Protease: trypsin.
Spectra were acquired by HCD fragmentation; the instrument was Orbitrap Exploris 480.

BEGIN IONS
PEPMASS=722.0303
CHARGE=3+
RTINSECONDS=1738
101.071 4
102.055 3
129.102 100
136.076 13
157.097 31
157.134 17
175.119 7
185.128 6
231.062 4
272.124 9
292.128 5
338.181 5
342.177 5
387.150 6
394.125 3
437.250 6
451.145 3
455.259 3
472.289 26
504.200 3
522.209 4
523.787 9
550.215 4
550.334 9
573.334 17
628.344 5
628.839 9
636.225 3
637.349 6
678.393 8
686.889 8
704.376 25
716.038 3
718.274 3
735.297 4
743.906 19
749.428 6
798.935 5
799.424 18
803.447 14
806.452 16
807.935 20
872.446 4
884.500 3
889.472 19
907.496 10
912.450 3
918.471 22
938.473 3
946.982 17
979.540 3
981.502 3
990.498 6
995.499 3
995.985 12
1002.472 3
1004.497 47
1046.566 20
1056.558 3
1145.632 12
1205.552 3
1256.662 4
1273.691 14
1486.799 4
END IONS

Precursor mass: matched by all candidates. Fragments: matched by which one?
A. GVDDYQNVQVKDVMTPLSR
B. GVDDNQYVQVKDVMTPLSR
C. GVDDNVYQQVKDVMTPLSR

GVDDYQNVQVKDVMTPLSR, candidate A. Matched ions (b and y): 22 for A, 19 for B and 18 for C.

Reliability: very high
Peak identities: 101.07: Imm-Q, 129.10: a2, 136.08: Imm-Y, 157.10: b2, 175.12: y1, 231.06: int. DD, 272.12: b3, 292.13: int. YQ, 342.18: int. QNV, 387.15: b4, 394.13: int. DDY, 455.26: y4-NH3, 472.29: y4, 523.79: y9++, 550.22: b5, 573.33: y5, 628.34: y11-H2O++, 628.84: y11-NH3++, 637.35: y11++, 686.89: y12++, 704.38: y6, 743.91: y13++, 798.94: y14-H2O++, 799.42: y14-NH3++, 803.45: y7, 807.94: y14++, 889.47: y15++, 918.47: y8, 938.47: y16-NH3++, 946.98: y16++, 995.99: y17-NH3++, 1004.50: y17++, 1046.57: y9, 1145.63: y10, 1256.66: y11-NH3, 1273.69: y11, 1486.80: y13
Apparently also in the isolation window: AIDTLKLEGDEATGAQIVYR, charge 3, m/z 721.72; its peaks: 185.13: b2, 338.18: y2, 437.25: y3, 550.33: y4, 678.39: y5, 749.43: y6, 806.45: y7, 907.50: y8, 1056.56: b10